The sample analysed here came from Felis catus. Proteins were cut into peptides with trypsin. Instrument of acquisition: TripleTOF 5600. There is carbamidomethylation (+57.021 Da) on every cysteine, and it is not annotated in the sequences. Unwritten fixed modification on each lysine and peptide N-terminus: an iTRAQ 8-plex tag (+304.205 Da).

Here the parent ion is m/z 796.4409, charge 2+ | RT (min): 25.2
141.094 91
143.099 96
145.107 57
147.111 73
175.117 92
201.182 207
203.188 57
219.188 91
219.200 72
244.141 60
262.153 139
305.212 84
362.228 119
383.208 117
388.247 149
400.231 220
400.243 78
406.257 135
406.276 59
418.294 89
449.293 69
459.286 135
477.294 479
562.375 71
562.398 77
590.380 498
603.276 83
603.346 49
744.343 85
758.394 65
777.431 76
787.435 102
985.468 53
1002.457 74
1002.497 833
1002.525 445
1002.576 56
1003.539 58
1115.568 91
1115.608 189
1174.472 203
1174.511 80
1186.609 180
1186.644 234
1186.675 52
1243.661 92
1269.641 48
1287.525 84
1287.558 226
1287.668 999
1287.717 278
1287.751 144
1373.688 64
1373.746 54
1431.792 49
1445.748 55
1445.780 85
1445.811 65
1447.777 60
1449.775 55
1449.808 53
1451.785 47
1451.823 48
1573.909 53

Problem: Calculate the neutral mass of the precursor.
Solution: Subtract 1.00728 from the m/z and multiply the result by 2: 1590.867 Da.

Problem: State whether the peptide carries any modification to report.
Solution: No modification to report.

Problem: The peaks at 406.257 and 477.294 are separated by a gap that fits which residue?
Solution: Difference 71.037, in line with alanine (A) (residue mass 71.037).

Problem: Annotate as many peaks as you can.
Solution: 175.117 = y(1)+ +R | 400.231 = y(3)+ +PQ | 1002.497 = y(8)+ | 1115.568 = y(9)+ +I | 1186.609 = y(10)+ +A | 406.257 = b(1)+ +T | 477.294 = b(2)+ +A | 590.380 = b(3)+ +I | 383.208 = y(3)-NH3+ | 985.468 = y(8)-NH3+ | 459.286 = b(2)-H2O+ | 449.293 = a(2)+ | 562.375 = a(3)+ | 787.435 = parent-H2O++ | 603.276 = PFTQE internal | 305.212 = intact tag

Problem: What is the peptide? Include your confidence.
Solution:
- TAIPFTQEPQR: confident